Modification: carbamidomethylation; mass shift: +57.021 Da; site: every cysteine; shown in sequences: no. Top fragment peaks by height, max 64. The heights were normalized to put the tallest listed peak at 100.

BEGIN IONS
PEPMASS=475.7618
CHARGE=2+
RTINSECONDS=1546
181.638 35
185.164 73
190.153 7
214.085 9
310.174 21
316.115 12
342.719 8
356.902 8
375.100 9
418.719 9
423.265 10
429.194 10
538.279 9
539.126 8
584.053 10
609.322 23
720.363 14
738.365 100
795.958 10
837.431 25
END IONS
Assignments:
310.174	y2
538.279	y4
609.322	y5
738.365	y6
837.431	y7
185.164	a2
316.115	int EAD
429.194	int EADL
Best match: LVEADLYK (confidence 99%)
Mods: none
Elemental formula: C44H71N9O14
Precursor mass error: -3.2 ppm
Explained intensity: 67%
Backbone bonds with an ion: 5 of 7
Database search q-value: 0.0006
Cleavage: one end was not made by the enzyme
Residues the ladder does not order: D5-L6, Y7-K8

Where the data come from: Taxon: Saccharomyces cerevisiae. Experimental condition: strain: BY4741; material: isolated vacuoles; genotype: wild type; time: stationary phase. The digestion used trypsin. Measured on Orbitrap Eclipse (HCD).